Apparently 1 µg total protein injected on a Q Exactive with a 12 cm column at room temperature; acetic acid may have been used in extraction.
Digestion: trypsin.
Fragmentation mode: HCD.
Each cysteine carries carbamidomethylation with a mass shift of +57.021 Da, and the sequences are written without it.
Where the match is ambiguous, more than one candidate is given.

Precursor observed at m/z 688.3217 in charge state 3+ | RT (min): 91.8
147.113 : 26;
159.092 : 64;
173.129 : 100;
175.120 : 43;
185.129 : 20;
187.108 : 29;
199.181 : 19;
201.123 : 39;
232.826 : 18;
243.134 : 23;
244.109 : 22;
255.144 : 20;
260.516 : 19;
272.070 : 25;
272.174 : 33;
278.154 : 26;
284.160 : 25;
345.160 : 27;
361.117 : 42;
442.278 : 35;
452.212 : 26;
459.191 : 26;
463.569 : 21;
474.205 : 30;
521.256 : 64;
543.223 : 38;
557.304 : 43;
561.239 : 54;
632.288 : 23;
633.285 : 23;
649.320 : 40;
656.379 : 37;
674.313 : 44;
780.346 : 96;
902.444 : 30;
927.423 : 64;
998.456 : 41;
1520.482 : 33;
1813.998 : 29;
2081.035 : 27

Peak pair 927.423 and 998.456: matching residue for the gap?
A difference of 71.033 is observed; it matches alanine (A), residue mass 71.037.

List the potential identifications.
SIECAIIDYAFMQGWMK, 99%

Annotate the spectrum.
147.11 (y1+) | 159.09 (immonium W) | 173.13 (a2+) | 185.13 (internal AI) | 201.12 (b2+) | 243.13 (internal IE) | 244.11 (internal GW) | 278.15 (y2+) | 345.16 (internal CAI) | 361.12 (internal ECA) | 474.21 (internal IECA) | 521.26 (y4+) | 543.22 (b5-H2O+) | 561.24 (b5+) | 632.29 (y5-NH3+) | 649.32 (y5+) | 674.31 (b6+) | 780.35 (y6+) | 902.44 (b8+) | 927.42 (y7+) | 998.46 (y8+)

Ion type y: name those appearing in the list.
y1, y2, y4, y5, y6, y7 and y8.

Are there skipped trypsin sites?
It has none.